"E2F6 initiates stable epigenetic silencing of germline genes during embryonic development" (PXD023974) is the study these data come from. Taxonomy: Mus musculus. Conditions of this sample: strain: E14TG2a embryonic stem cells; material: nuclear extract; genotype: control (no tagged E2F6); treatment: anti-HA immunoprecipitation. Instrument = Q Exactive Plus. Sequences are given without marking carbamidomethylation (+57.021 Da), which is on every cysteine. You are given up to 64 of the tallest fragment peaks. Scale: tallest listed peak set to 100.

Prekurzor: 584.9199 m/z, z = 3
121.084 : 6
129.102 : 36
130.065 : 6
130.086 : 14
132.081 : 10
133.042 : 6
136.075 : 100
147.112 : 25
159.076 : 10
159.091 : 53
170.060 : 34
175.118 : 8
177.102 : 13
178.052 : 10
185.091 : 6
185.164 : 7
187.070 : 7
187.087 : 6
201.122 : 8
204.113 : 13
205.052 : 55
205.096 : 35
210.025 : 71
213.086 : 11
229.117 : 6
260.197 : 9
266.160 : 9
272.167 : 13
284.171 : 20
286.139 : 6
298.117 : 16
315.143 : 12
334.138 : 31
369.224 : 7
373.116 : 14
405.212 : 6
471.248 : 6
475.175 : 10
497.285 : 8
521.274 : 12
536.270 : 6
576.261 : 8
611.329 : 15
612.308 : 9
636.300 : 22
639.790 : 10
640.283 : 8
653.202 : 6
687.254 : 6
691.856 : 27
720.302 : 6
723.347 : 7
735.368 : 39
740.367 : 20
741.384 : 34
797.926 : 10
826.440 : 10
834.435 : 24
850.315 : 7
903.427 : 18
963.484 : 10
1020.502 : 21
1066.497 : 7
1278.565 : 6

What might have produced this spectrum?
WQCPDYYENNVHK [very high]

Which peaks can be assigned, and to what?
136.075 is Imm-Y | 159.091 is Imm-W | 129.102 is y1-H2O | 147.112 is y1 | 284.171 is y2 | 740.367 is y6 | 903.427 is y7 | 298.117 is b2-NH3 | 611.329 is y5 | 373.116 is internal-CPD | 130.086 is y1-NH3 | 315.143 is b2 | 639.790 is y10^2 | 475.175 is b3 | 266.160 is y2-H2O | 640.283 is y10^2+i | 497.285 is y4 | 723.347 is y6-NH3 | 1066.497 is y8 | 850.315 is b6 | 1278.565 is y10 | 133.042 is Imm-C(cam) | 687.254 is b5

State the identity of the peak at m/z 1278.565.
m/z 1278.565 is identified as y10, representing the last 10 residues (PDYYENNVHK), charge 1+.

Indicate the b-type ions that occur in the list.
b2, b3, b5 and b6.

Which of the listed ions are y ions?
y1, y2, y4, y5, y6, y7, y8 and y10.